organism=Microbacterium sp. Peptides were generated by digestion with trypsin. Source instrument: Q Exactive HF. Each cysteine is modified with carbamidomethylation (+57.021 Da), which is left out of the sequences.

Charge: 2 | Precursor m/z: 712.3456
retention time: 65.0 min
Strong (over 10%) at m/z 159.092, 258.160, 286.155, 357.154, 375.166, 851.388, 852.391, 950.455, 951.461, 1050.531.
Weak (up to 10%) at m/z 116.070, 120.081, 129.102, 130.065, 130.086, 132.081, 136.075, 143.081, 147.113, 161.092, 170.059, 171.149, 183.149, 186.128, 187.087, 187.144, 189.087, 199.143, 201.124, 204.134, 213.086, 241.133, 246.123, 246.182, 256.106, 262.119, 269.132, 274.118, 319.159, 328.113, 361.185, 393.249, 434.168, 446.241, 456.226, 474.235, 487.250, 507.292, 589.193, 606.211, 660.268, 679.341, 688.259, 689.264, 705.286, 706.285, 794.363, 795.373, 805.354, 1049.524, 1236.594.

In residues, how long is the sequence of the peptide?
13 residues long.

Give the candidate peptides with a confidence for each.
TSWVVGDGDNFVK (0.99)

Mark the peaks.
147.113 y1, 246.182 y2, 393.249 y3, 507.292 y4, 679.341 y6, 794.363 y7, 851.388 y8, 950.455 y9, 1049.524 y10, 189.087 b2, 375.166 b3, 474.235 b4, 129.102 y1-H2O, 130.086 y1-NH3, 357.154 b3-H2O, 456.226 b4-H2O, 161.092 a2, 446.241 a4, 171.149 internal-VV-CO, 199.143 internal-VV, 246.123 internal-SW-CO, 256.106 internal-SW-H2O, 258.160 internal-WV-CO, 262.119 internal-NF, 274.118 internal-SW, 286.155 internal-WV, 361.185 internal-NFV, 434.168 internal-GDNF, 120.081 F immonium, 159.092 W immonium

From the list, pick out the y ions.
y1, y2, y3, y4, y6, y7, y8, y9 and y10.

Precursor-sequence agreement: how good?
By calculation the m/z is 712.3462, which means an error of -0.9 ppm.